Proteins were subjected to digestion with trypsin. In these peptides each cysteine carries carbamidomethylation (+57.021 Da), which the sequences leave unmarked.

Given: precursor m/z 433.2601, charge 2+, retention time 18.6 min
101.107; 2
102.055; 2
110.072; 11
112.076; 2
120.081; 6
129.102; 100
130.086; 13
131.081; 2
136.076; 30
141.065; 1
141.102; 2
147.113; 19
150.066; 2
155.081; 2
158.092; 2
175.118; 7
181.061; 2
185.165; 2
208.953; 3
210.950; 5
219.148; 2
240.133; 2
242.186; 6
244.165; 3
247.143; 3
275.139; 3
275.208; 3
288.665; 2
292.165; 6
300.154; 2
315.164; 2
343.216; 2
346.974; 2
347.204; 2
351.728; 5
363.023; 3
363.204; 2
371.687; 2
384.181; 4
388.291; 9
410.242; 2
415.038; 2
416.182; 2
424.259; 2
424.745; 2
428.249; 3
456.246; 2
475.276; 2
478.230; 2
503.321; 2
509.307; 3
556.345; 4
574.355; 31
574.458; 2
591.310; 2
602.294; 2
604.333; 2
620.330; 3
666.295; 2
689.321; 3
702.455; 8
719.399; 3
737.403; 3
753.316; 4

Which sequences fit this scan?
1) YKADLKK, 0.99

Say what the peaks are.
147.113 y1, 275.208 y2, 388.291 y3, 503.321 y4, 574.355 y5, 702.455 y6, 351.728 y6^2+, 292.165 b2, 363.204 b3, 478.230 b4, 591.310 b5, 719.399 b6, 129.102 y1-H2O, 130.086 y1-NH3, 556.345 y5-H2O, 343.216 y6-NH3^2+, 275.139 b2-NH3, 424.259 precursor-H2O^2+, 424.745 precursor-NH3^2+, 242.186 LK internal, 300.154 ADL internal, 315.164 KAD internal, 428.249 KADL internal, 101.107 imm. K, 136.076 imm. Y

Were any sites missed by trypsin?
Count: 2. Location: after K2 and K6.

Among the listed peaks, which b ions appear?
b2, b3, b4, b5 and b6.

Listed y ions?
y1, y2, y3, y4, y5 and y6.